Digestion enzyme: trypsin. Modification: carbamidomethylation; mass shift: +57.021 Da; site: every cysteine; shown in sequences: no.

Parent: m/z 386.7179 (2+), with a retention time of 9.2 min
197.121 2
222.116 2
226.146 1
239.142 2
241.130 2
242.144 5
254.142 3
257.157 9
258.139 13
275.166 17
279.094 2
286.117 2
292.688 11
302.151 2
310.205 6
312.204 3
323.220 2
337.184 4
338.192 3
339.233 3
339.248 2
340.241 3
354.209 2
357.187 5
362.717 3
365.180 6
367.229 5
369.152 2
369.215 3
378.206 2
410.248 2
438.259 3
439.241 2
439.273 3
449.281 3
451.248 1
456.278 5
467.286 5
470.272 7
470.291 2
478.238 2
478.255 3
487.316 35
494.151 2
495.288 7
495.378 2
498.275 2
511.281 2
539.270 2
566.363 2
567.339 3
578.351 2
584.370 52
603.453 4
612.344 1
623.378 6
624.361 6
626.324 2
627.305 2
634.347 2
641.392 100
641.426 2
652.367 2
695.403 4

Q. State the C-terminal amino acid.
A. It is lysine (K).

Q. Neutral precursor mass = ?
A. 771.421 Da = 2 × (m/z − 1.00728).

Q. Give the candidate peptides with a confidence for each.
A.
1) MGPVIQK (0.98)

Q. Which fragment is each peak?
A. y2-18 at 257.157 | y2-17 at 258.139 | y2 at 275.166 | b3 at 286.117 | y5^2 at 292.688 | internal-GPVI at 367.229 | precursor-17^2 at 378.206 | y4-17 at 470.291 | y4 at 487.316 | y5-17 at 567.339 | y5 at 584.370 | y6-17 at 624.361 | b6 at 626.324 | y6 at 641.392

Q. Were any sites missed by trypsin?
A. There are none.

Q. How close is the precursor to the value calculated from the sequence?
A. Referenced to the computed m/z of 386.7229, the error is -13.0 ppm.

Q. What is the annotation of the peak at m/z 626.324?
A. The peak at m/z 626.324 belongs to b6, i.e. the first 6 residues (MGPVIQ), charge 1+.